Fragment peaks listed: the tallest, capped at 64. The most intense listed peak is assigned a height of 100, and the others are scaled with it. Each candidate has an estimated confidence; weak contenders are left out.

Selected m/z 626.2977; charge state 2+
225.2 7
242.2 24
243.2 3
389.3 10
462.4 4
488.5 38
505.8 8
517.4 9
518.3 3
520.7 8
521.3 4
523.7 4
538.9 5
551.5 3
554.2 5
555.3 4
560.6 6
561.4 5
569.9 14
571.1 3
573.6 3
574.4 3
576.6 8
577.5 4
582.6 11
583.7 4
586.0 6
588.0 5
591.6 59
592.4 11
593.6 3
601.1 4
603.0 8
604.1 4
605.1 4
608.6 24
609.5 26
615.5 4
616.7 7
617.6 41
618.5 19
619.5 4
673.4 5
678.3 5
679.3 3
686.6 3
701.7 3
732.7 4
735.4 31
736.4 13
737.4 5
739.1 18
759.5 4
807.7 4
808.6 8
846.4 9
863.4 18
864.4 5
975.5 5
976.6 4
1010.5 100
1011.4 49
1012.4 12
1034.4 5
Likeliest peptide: IQFQGSEDEAK (confidence 99%)
Matched intensity: 48% | Bond coverage: 7 of 10 | Protein's organism: Magallana gigas | Order not fixed by the main ion series: S6-E7, D8-E9, A10-K11
Peaks accounted for:
1010.5,y(9)
1011.4,y(9) 13C
617.6,prec-H2O^2
735.4,y(7)
242.2,b(2)
863.4,y(8)
569.9,y(10)^2
736.4,y(7) 13C
389.3,b(3)
517.4,b(4)
846.4,y(8)-NH3
505.8,y(9)^2
225.2,b(2)-NH3
678.3,y(6)
864.4,y(8) 13C
1034.4,b(9)
462.4,y(4)
574.4,b(5)
518.3,b(4) 13C

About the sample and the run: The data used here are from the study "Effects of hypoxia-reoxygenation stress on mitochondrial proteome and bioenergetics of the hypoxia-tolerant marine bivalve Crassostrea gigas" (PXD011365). Species: Magallana gigas. Conditions of this sample: material: gill mitochondria; extract: phosphoprotein-enriched mitochondrial proteins. Digest: trypsin. Ions fragmented via CID. Low-resolution MS/MS; allow 0.5 m/z on fragment masses.